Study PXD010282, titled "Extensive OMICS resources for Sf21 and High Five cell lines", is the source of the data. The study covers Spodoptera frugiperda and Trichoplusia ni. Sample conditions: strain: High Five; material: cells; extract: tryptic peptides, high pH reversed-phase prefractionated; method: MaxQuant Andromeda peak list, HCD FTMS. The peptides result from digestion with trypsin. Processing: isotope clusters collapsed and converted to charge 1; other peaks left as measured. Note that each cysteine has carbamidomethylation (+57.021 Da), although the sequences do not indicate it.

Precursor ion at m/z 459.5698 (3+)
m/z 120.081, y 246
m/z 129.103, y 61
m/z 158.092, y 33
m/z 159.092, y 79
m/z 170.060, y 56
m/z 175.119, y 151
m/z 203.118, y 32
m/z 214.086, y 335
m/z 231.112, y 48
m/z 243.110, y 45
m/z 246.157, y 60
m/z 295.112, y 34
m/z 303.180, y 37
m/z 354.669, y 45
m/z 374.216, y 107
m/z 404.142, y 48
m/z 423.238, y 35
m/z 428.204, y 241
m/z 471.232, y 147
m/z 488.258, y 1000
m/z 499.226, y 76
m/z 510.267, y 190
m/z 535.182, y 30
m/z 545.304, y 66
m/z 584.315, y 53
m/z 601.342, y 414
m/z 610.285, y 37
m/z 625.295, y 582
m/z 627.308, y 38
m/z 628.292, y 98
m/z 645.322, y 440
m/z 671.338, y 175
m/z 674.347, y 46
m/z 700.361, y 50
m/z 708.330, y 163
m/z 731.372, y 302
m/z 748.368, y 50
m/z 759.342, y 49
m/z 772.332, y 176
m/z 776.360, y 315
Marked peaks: 175.119 y1 +R, 246.157 y2 +A, 374.216 y3 +Q, 488.258 y4 +N, 601.342 y5 +L, 645.322 b6, 776.360 b7 +M, 158.092 y1-17, 471.232 y4-17, 584.315 y5-17, 627.308 b6-18, 628.292 b6-17, 759.342 b7-17, 748.368 a7, 243.110 int. NQ, 404.142 int. N[+0.9840]SSN
Call: KIN[+0.9840]SSNMLNQAR, low / KINSSN[+0.9840]MLNQAR, very low
Too few site-determining ions to place the modification firmly.
Protein: V-type proton ATPase subunit E (LOC113499397, A0A7E5W4T6); Species: Trichoplusia ni; Observed mass: 1375.688 Da